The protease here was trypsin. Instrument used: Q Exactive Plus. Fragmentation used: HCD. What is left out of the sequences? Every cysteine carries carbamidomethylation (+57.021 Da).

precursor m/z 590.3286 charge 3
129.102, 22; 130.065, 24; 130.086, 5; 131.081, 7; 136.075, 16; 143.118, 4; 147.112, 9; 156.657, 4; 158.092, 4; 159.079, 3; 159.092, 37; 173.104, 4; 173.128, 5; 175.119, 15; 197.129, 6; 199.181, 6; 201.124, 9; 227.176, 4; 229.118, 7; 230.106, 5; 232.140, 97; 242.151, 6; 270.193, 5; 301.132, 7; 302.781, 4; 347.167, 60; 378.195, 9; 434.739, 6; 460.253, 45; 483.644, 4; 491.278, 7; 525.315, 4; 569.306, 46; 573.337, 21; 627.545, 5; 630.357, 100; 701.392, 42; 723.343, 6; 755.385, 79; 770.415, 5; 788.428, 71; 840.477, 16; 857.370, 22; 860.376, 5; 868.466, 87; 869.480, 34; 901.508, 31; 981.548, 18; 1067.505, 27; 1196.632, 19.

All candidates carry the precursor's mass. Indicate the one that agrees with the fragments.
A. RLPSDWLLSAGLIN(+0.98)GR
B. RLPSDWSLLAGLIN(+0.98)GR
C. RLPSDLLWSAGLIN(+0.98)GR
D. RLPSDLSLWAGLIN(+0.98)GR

Select A (RLPSDWLLSAGLIN(+0.98)GR). Match counts for b and y ions: 18 for A, 12 for B, 13 for C and 10 for D.

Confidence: 0.99
Peak assignments: 158.092 y1-NH3; 159.092 imm. W; 173.128 int. LS-CO; 175.119 y1; 199.181 int. LL-CO; 201.124 int. LS; 227.176 int. LL; 229.118 int. IN(+0.98); 232.140 y2; 242.151 int. AGL; 270.193 b2; 347.167 y3; 378.195 b6++; 434.739 b7++; 460.253 y4; 491.278 b8++; 569.306 b5; 573.337 y5; 630.357 y6; 701.392 y7; 755.385 b6; 770.415 y8-H2O; 788.428 y8; 840.477 a7; 868.466 b7; 901.508 y9; 981.548 b8; 1196.632 b11